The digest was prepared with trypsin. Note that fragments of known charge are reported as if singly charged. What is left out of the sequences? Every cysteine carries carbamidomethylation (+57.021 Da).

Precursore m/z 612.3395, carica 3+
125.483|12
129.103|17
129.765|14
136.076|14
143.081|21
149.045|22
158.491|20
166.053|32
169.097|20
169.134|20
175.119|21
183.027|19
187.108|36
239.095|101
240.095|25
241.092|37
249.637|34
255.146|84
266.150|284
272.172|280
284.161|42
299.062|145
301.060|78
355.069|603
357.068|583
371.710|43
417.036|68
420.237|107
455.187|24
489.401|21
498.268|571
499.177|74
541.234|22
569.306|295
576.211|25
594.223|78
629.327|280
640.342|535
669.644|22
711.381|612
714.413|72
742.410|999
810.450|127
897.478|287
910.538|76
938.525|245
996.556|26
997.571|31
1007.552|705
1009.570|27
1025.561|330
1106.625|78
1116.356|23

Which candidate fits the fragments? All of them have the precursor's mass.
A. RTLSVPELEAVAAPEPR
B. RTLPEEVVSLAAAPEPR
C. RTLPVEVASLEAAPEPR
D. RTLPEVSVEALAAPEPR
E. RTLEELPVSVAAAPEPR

Option E.

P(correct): 99%
Fragment annotation:
- int(AA), 143.081
- int(AP), 169.097
- y1, 175.119
- int(VS), 187.108
- y4²⁺, 249.637
- y2-NH3, 255.146
- int(PVS-H2O), 266.150
- y2, 272.172
- int(PVS), 284.161
- b6²⁺, 371.710
- b7²⁺, 420.237
- y4, 498.268
- y5, 569.306
- b5, 629.327
- y6, 640.342
- y7, 711.381
- a6, 714.413
- b6, 742.410
- y8, 810.450
- y9, 897.478
- a8, 910.538
- b8, 938.525
- y10, 996.556
- a9, 997.571
- b9-H2O, 1007.552
- b9, 1025.561
- b10-H2O, 1106.625